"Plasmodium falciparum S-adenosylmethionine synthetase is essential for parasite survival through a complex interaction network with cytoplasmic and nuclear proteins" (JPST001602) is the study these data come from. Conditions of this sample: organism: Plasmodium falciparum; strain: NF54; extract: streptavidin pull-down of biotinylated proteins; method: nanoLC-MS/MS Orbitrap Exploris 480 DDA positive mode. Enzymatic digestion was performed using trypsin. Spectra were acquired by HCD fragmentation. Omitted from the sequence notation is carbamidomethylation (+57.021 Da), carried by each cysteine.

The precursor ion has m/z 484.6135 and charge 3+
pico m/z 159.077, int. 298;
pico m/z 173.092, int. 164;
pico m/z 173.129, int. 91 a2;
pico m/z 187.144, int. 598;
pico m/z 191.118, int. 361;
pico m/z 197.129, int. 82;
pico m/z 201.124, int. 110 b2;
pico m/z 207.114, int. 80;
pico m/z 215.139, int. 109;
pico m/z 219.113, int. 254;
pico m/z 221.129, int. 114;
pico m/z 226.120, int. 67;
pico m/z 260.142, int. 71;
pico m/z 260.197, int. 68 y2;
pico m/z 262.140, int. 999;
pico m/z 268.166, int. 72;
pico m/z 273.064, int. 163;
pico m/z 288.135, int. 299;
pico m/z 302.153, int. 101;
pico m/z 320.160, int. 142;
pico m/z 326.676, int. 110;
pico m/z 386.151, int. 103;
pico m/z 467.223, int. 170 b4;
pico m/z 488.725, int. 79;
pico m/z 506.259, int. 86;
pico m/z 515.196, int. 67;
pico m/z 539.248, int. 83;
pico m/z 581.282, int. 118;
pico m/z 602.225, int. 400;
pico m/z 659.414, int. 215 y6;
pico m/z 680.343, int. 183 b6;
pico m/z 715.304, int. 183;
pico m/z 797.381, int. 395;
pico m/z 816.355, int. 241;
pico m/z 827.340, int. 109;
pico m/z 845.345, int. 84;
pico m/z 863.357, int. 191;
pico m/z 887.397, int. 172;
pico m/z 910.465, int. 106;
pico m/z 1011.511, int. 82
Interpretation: ISEHNVITAVQLK
Assignment confidence: 0.90
Modified residues: none; Chemical formula: C64H110N18O20; Calculated mass: 1450.8144 Da; Mass error: +3.0 ppm; Share of listed intensity explained: 11%; Order not fixed by the main ion series: I1-S2, E3-H4, N5-V6, T8-Q11, L12-K13